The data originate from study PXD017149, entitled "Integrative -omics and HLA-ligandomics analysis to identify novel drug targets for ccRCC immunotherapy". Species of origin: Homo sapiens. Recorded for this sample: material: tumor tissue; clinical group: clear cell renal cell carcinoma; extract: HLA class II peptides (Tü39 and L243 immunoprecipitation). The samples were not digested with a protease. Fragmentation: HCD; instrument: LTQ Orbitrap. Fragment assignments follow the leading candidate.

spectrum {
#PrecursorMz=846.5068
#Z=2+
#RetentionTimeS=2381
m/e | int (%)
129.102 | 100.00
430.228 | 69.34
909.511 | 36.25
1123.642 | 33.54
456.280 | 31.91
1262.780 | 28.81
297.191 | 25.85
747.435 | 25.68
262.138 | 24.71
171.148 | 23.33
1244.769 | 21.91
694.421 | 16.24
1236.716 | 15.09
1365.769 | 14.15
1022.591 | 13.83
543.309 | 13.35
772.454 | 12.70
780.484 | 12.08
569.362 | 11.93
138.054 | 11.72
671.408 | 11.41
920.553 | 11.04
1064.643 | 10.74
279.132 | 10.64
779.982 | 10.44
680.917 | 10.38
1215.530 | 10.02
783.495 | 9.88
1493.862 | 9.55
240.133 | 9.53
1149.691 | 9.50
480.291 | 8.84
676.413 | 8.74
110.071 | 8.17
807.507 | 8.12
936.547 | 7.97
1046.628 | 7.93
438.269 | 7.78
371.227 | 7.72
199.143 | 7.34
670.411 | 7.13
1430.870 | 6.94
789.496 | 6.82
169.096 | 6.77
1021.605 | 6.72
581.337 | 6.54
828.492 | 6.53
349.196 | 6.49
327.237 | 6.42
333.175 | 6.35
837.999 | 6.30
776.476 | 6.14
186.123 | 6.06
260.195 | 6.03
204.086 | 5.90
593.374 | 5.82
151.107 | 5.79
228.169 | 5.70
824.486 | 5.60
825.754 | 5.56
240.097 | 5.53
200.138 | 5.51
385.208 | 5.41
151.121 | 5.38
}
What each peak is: 262.14 y2 +KD, 333.18 y3 +A, 430.23 y4 +P, 543.31 y5 +L, 671.41 y6 +K, 772.45 y7 +T, 909.51 y8 +H, 1022.59 y9 +I, 1123.64 y10 +T, 1236.72 y11 +I, 1365.77 y12 +E, 1493.86 y13 +K, 747.44 y13 2+, 199.14 b2 +VV, 327.24 b3 +K, 456.28 b4 +E, 569.36 b5 +I, 670.41 b6 +T, 783.50 b7 +I, 920.55 b8 +H, 1021.61 b9 +T, 1149.69 b10 +K, 1262.78 b11 +L, 1430.87 b13 +PA, 779.98 b14 2+ +K, 438.27 b4-H2O, 1244.77 b11-H2O, 171.15 a2, 838.00 p-NH3 2+, 169.10 int PA, 200.14 int AK, 228.17 int VK, 297.19 int PAK, 371.23 int KEI, 480.29 int IHTK, 110.07 imm H, 780.48 b14 2+ M+1
Plausible peptides:
1. VVKEITIHTKLPAKD (almost certain, 99%)
Error: +0.5 ppm
Cleavages seen: 13 of 14
Taxon: Homo sapiens
Order not fixed by the main ion series: none